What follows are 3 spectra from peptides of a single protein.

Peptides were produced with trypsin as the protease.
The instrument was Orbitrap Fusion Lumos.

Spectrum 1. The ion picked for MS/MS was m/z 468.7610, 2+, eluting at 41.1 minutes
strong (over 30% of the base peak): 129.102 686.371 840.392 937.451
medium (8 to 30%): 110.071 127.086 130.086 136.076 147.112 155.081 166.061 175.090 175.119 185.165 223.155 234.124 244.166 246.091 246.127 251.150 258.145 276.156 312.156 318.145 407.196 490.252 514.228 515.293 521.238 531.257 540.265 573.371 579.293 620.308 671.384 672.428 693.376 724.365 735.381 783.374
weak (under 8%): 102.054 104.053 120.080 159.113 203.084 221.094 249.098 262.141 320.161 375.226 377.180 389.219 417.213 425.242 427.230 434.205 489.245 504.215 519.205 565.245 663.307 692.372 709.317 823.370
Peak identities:
| m/z | ion |
|---|---|
| 147.112 | y1+ |
| 262.141 | y2+ |
| 375.226 | y3+ |
| 490.252 | y4+ |
| 686.371 | y6+ |
| 251.150 | b2+ |
| 129.102 | y1-H2O+ |
| 130.086 | y1-NH3+ |
| 223.155 | a2+ |
| 110.071 | immonium H |
Proposed peptide: LHPVDLDK
Confidence: near certain, 99%

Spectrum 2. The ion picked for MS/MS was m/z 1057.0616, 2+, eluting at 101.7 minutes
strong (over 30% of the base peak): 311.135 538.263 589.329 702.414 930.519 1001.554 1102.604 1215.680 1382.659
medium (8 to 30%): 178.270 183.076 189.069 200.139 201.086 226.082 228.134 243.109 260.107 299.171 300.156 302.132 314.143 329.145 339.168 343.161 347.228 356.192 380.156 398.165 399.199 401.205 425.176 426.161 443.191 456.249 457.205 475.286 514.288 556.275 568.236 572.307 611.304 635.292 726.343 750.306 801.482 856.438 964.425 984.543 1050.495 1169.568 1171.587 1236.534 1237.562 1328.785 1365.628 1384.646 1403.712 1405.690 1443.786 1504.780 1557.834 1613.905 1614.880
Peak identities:
| m/z | ion |
|---|---|
| 347.228 | y3+ |
| 475.286 | y4+ |
| 589.329 | y5+ |
| 702.414 | y6+ |
| 801.482 | y7+ |
| 930.519 | y8+ |
| 1001.554 | y9+ |
| 1102.604 | y10+ |
| 1215.680 | y11+ |
| 1328.785 | y12+ |
| 1443.786 | y13+ |
| 1557.834 | y14+ |
| 201.086 | b2+ |
| 329.145 | b3+ |
| 443.191 | b4+ |
| 556.275 | b5+ |
| 572.307 | y5-NH3+ |
| 984.543 | y9-NH3+ |
| 183.076 | b2-H2O+ |
| 311.135 | b3-H2O+ |
| 425.176 | b4-H2O+ |
| 426.161 | b4-NH3+ |
| 538.263 | b5-H2O+ |
| 200.139 | NL-CO internal |
| 228.134 | NL internal |
| 243.109 | QN internal |
| 300.156 | AEV internal |
| 302.132 | TAE internal |
| 314.143 | AQN internal |
| 343.161 | LND internal |
| 356.192 | QNL internal |
| 401.205 | TAEV internal |
| 457.205 | NLND internal |
Proposed peptide: EAQNLNDLLTAEVLNQSIK
Confidence: near certain, 99%

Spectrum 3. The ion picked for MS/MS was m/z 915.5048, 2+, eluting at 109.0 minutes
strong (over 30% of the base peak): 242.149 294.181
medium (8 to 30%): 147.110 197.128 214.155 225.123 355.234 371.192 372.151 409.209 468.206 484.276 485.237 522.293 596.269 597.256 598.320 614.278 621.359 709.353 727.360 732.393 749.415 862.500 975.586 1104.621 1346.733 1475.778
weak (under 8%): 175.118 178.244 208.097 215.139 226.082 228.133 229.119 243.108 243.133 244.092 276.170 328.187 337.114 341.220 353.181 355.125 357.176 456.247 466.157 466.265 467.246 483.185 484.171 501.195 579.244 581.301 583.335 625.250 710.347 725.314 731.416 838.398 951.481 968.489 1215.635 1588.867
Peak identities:
| m/z | ion |
|---|---|
| 147.110 | y1+ |
| 294.181 | y2+ |
| 409.209 | y3+ |
| 522.293 | y4+ |
| 621.359 | y5+ |
| 749.415 | y6+ |
| 862.500 | y7+ |
| 975.586 | y8+ |
| 1104.621 | y9+ |
| 1346.733 | y11+ |
| 1475.778 | y12+ |
| 1588.867 | y13+ |
| 242.149 | b2+ |
| 355.234 | b3+ |
| 484.276 | b4+ |
| 598.320 | b5+ |
| 968.489 | b8+ |
| 276.170 | y2-H2O+ |
| 731.416 | y6-H2O+ |
| 732.393 | y6-NH3+ |
| 225.123 | b2-NH3+ |
| 466.265 | b4-H2O+ |
| 467.246 | b4-NH3+ |
| 581.301 | b5-NH3+ |
| 709.353 | b6-NH3+ |
| 838.398 | b7-NH3+ |
| 951.481 | b8-NH3+ |
| 214.155 | a2+ |
| 215.139 | IE-CO internal |
| 226.082 | EN-H2O internal |
| 228.133 | QV internal |
| 229.119 | LD internal |
| 243.108 | NQ internal |
| 243.133 | IE internal |
| 244.092 | EN internal |
| 328.187 | VLD internal |
| 341.220 | LQV internal |
| 353.181 | QIE-H2O internal |
| 357.176 | IEN internal |
| 371.192 | QIE internal |
| 372.151 | ENQ internal |
| 456.247 | QVLD internal |
| 485.237 | QIEN internal |
| 501.195 | ENQE internal |
Proposed peptide: LQIENQELLQVLDFK
Confidence: near certain, 99%

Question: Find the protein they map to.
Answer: Cilia- and flagella-associated protein 263 (g.17881, A0A1B6ELY9, Cuerna arida).

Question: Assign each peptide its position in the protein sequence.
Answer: LHPVDLDK (29-36), LQIENQELLQVLDFK (37-51), EAQNLNDLLTAEVLNQSIK (104-122).

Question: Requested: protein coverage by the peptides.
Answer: 42/220 residues (19%).